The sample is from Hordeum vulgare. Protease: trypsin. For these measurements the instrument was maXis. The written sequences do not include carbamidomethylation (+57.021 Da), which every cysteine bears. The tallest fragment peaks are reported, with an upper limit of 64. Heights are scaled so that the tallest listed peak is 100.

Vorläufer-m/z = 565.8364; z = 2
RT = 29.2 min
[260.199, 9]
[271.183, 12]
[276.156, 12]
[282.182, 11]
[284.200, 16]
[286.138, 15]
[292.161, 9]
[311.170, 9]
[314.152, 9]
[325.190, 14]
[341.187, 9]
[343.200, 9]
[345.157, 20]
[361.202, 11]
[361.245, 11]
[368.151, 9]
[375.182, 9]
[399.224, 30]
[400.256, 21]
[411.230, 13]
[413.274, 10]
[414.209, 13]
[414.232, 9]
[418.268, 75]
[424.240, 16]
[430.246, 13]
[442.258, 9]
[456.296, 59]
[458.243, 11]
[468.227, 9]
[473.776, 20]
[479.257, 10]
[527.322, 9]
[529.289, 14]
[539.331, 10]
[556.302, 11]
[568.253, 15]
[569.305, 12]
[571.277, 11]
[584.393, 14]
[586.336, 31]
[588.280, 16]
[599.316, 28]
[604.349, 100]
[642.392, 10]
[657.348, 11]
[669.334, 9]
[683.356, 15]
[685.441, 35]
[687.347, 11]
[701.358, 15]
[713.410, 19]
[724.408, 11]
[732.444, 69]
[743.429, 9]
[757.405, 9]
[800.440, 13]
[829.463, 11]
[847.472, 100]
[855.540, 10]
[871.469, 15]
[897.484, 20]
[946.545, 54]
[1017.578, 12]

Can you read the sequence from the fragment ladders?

The precursor's neutral mass is 1129.658 Da, given m/z 565.8364 and charge 2+.

The y-ion series, read from the C-terminus, with a start of 19.018 (water plus a proton):
y2 260.199: +241.181 = a gap that fits K + L/I (order open)
y3 361.245: +101.046 = T
y4 418.268: +57.023 = G
y5 604.349: +186.081 = W
y6 732.444: +128.095 = K
y7 847.472: +115.028 = D
y8 946.545: +99.073 = V
y9 1017.578: +71.033 = A
Beyond the last y ion, up to the whole peptide (MH+): 113.09 = L/I

Starting from a proton (1.007), the b series reads from the N-terminus:
b? 284.200: +283.193 = a stretch that the mass alone does not identify
b? 399.224: +115.024 = D
b? 527.322: +128.098 = K
b? 713.410: +186.088 = W
b? 871.469: +158.059 = a gap that fits A + S, or G + T (order open)
What is left from the last b ion to MH+ less water: 241.19 = a gap that fits K + L/I (order open)

These singly charged ions give only part of the sequence: LAVDKWGT(241.181 Da). Mass does not tell L from I, so L stands for either.

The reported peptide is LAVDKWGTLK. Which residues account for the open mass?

LK weighs 241.179, for the gap of 241.181.
The peptide's calculated mass is 1129.650 Da.

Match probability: 99%
Marked peaks: [(604.349, "y5"), (847.472, "y7"), (418.268, "y4"), (732.444, "y6"), (946.545, "y8"), (586.336, "y5-H2O"), (399.224, "b4"), (400.256, "y4-H2O"), (345.157, "int(WGT)"), (473.776, "y8++"), (713.410, "b6"), (424.240, "y7++"), (284.200, "b3"), (871.469, "b8"), (1017.578, "y9"), (361.245, "y3"), (458.243, "int(WGTL)"), (829.463, "y7-H2O"), (260.199, "y2"), (527.322, "b5"), (343.200, "int(VDK)")]